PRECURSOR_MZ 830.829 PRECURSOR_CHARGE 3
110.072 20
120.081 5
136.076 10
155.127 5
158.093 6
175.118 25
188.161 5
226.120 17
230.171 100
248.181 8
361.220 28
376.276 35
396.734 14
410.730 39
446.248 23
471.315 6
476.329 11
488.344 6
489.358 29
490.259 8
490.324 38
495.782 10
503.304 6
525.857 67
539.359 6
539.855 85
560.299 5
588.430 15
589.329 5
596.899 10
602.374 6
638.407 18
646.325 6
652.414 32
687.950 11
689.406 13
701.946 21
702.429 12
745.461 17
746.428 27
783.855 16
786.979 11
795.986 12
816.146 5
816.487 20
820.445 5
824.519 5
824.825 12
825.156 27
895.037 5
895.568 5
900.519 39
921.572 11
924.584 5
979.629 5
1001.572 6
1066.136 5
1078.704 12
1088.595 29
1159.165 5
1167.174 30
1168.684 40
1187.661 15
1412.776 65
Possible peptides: {"YTK(+229.16)K(+229.16)VPQVSTPTLVEVSR": "99%"}
Modifications: a TMT 6/10/11-plex tag on K3 and a TMT 6/10/11-plex tag on K4; Molecular formula: C107[13C]8H194N26[15N]2O32; Monoisotopic mass: 2489.4623 Da; Observed mass: 2489.465 Da
Labelled peaks:
- 136.076: immonium Y
- 158.093: y1-17
- 175.118: y1
- 226.120: PQ internal
- 230.171: cleaved tag
- 361.220: y3
- 490.259: y4
- 490.324: b4^2
- 539.855: b5^2
- 589.329: y5
- 652.414: b7^2
- 701.946: b8^2
- 745.461: b9^2
- 786.979: b10-18^2
- 795.986: b10^2
- 824.825: precursor-18^3
- 825.156: precursor-17^3
- 895.037: b12^2
- 900.519: y8
- 979.629: b4
- 1001.572: y9
- 1078.704: b5
- 1088.595: y10
- 1187.661: y11
- 1412.776: y13

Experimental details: Organism: Felis catus. Experimental condition: material: serum. The sample was digested using trypsin. Data acquired on Q Exactive.